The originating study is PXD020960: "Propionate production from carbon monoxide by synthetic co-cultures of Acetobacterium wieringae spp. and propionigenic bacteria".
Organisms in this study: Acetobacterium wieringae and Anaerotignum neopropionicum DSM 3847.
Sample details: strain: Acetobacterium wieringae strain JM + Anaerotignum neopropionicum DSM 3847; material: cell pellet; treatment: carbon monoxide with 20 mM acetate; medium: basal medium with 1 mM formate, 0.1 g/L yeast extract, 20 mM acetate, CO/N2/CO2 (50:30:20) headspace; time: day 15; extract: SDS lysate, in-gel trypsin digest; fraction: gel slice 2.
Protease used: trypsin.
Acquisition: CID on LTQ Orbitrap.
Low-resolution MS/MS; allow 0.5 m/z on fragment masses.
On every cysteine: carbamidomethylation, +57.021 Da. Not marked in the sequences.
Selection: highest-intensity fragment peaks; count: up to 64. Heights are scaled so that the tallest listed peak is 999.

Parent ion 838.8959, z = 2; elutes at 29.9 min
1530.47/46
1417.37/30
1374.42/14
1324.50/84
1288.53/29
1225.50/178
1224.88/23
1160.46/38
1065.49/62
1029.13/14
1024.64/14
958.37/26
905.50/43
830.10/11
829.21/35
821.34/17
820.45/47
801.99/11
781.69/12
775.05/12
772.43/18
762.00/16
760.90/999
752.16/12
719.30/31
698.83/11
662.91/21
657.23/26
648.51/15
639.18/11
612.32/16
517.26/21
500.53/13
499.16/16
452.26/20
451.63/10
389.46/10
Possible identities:
1. GVPVVCCGEAMQELK (0.99)
Modifications: only the fixed ones | Chemical formula: C69H117N19O23S3 | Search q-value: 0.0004 | From protein: Desulfoferrodoxin (dfx_1, A0A136WI22) | Protein's organism: Anaerotignum neopropionicum | Measured neutral mass: 1675.777 Da | Residues the ladder does not order: G1-V2, P3-V4, A10-M11, E13-K15
Annotated peaks: b5 at 452.26; y4 at 517.26; b6 at 612.32; y11++ at 662.91; y6 at 719.30; y13++ at 760.90; b8 at 829.21; b8 isotope at 830.10; y8 at 905.50; b9 at 958.37; y9 at 1065.49; b11 at 1160.46; y10 at 1225.50; b12 at 1288.53; y11 at 1324.50